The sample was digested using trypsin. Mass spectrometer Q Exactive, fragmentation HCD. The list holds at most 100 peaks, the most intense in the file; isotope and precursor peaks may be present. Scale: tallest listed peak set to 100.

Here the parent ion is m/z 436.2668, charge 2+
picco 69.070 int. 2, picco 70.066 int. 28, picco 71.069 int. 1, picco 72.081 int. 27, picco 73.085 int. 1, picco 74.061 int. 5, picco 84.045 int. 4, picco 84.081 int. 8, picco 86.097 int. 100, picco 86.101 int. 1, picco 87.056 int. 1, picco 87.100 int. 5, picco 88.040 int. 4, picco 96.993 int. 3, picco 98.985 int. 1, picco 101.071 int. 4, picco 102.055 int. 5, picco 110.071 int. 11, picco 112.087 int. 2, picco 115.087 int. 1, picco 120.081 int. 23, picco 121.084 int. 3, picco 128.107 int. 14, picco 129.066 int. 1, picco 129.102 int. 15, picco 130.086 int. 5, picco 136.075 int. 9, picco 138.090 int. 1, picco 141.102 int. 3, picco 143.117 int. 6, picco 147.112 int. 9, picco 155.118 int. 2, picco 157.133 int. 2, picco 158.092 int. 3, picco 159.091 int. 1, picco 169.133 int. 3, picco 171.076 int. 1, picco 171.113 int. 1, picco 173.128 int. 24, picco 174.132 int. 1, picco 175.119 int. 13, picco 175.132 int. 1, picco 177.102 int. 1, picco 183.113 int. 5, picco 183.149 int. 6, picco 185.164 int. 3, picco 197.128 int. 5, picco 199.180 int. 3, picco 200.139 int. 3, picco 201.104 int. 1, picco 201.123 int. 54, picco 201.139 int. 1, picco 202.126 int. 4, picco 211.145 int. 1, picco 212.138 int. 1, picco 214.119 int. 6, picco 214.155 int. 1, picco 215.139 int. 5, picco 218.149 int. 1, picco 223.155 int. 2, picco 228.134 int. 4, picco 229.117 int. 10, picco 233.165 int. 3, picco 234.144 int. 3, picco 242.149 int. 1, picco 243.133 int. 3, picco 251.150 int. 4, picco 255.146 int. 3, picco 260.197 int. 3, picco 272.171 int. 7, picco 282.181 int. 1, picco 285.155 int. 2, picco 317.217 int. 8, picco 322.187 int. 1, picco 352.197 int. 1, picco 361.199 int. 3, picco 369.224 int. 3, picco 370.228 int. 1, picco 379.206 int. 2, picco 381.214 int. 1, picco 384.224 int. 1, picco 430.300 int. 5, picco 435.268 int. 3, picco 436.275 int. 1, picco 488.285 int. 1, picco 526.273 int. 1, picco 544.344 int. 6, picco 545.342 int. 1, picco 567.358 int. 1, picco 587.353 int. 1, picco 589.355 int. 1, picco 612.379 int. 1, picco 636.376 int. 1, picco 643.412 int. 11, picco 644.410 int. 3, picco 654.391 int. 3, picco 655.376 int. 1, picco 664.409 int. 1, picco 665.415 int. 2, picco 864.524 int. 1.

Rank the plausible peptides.
DLVNIGLK (high, 99%)

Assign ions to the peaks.
y1 147.112; y2 260.197; y3 317.217; y4 430.300; y5 544.344; y6 643.412; b2 229.117; y1-H2O 129.102; y1-NH3 130.086; a1 88.040; a2 201.123; internal IG-CO 143.117; internal IG 171.113; internal NI-CO 200.139; internal VN 214.119; internal NI 228.134; internal NIG 285.155; internal VNIG 384.224; imm. V 72.081; imm. K-NH3 84.081; imm. L/I 86.097; imm. N 87.056; imm. V isotope 73.085; imm. L/I isotope 87.100; a2 isotope 202.126; y5 isotope 545.342; y6 isotope 644.410
Probably co-isolated: HLQFIPVVPPR (3+, m/z 434.93): y1 175.119; b2 251.150; y2 272.171; y3 369.224; b3 379.206; b4 526.273; y5 567.358; y6 664.409